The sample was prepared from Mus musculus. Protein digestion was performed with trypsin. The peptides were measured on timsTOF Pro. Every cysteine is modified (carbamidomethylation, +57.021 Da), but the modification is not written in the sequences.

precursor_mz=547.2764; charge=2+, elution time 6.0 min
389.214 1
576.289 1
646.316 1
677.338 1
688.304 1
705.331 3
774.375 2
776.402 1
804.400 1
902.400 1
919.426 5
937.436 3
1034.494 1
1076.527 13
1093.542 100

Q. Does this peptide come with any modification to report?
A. Nope.

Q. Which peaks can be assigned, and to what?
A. precursor 1093.542 | b7 919.426 | y7 937.436 | b5 705.331 | y6 774.375 | b6 804.400 | b7-NH3 902.400 | a5 677.338 | b5-NH3 688.304 | y5 646.316 | a6 776.402 | b4 576.289 | y3 389.214

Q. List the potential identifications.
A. RYQQEVDR 99%

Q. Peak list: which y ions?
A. y3, y5, y6 and y7.

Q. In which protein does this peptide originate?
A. Kinesin-1 heavy chain (Kif5b, Q61768), residues 894 to 901 (shared; other genes: 4).

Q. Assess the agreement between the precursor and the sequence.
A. Using the theoretical m/z of 547.2729, one obtains an error of +6.4 ppm.

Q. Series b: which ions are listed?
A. b4, b5, b6 and b7.